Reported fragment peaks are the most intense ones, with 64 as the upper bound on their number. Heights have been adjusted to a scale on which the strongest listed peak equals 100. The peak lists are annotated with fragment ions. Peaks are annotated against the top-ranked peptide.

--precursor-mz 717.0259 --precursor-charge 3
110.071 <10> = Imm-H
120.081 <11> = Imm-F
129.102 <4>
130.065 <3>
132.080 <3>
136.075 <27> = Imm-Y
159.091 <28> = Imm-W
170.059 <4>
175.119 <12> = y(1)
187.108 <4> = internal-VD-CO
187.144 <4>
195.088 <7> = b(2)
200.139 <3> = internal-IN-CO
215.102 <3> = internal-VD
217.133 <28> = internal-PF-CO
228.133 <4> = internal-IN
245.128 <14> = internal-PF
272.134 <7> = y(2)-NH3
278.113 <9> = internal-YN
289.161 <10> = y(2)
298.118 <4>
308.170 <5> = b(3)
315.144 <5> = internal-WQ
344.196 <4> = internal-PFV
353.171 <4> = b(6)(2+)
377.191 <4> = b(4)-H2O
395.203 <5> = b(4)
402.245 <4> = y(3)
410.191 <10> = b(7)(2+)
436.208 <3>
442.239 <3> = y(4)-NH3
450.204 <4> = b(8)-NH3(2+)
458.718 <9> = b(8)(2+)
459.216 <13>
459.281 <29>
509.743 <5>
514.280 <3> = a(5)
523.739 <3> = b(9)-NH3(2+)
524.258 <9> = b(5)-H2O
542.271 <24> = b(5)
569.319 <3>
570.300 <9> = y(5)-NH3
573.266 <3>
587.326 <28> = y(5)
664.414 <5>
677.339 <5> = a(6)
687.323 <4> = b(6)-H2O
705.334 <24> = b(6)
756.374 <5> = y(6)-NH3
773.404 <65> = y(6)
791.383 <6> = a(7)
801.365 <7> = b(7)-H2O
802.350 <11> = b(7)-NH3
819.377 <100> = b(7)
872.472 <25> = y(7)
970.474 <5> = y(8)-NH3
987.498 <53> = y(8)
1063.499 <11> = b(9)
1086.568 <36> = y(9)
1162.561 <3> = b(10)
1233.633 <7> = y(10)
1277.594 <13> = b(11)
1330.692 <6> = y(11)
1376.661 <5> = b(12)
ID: HGLSFYNPFVDVWQGINR
Estimated probability: 99%
Theoretical neutral mass: 2148.0541 Da | Precursor error: +0.8 ppm | Matched intensity: 89% | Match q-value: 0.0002 | Precursor neutral mass: 2148.056 Da | Residues the ladder does not order: H1-G2, Q14-G15

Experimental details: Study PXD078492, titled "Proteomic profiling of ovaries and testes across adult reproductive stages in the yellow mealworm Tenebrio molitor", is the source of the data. The specimen is from Tenebrio molitor. Sample conditions: material: ovary; time: 1 days post-eclosion. Peptides were generated by digestion with trypsin. Fragmentation by HCD; spectra measured on Q Exactive HF.